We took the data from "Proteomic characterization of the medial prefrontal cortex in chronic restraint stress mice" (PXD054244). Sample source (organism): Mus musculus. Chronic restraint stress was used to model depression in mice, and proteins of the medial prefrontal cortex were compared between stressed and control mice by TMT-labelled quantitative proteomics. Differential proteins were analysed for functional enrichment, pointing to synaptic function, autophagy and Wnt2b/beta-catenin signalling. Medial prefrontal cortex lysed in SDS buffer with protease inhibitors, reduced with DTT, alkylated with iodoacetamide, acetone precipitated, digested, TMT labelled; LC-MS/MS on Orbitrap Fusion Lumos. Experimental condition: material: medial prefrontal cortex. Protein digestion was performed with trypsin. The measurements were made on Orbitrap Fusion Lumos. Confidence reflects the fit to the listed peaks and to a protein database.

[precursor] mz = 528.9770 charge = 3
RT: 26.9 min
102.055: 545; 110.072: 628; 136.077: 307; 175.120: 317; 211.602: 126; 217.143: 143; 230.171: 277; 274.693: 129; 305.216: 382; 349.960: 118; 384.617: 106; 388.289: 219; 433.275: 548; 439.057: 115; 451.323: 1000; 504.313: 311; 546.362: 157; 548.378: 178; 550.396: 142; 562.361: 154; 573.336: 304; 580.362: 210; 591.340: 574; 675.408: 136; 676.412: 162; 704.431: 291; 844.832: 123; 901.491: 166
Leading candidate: [+304.2071]-QASLEATEK[+304.2071]
Posterior probability: 99%
Also possible: none
Chemical formula: C56[13C]14H119N13[15N]4O23 | Mass error: +4.8 ppm | Share of listed intensity explained: 53% | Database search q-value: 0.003 | From protein: Golgb1 protein (Golgb1, B2RWW2) | Protein's organism: Mus musculus | Neutral mass: 1583.909 Da | Order taken from the database: E5-T7
Marked peaks: E immonium 102.055 | intact tag 305.216 | b1 433.275 | y1 451.323 | b2 504.313 | b3-H2O 573.336 | y2 580.362 | b3 591.340 | b4 704.431